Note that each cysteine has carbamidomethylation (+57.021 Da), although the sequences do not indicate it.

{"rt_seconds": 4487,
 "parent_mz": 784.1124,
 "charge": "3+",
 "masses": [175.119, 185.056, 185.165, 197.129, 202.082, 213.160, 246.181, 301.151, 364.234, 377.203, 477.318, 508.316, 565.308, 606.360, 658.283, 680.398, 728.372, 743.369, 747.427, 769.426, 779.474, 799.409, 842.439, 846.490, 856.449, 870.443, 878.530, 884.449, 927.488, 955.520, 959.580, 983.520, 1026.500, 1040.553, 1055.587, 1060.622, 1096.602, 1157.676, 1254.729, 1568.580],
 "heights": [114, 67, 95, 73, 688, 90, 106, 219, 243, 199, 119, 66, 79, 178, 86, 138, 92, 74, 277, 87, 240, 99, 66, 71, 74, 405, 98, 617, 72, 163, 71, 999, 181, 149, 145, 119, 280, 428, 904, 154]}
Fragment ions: 377.203 y3; 747.427 y7; 846.490 y8; 959.580 y9; 1060.622 y10; 1157.676 y11; 1254.729 y12; 364.234 b3; 477.318 b4; 606.360 b5; 769.426 b6; 884.449 b7; 983.520 b8; 1096.602 b9; 856.449 a7; 955.520 a8; 185.165 int(VL-CO); 213.160 int(VL); 508.316 int(PPTLV)
Peptide call: LLHLEYDVLPPTLVTAVVTEK - 99%
Modified residues: none
Elemental formula: C110H180N24O32
Monoisotopic mass: 2349.3195 Da
Precursor error: -1.8 ppm
Bonds covered: 13 of 20

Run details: This sample is of Schistosoma mansoni origin. Conditions of this sample: material: esophageal fragment; time: adult, 45 days after mouse infection. The digest was prepared with trypsin.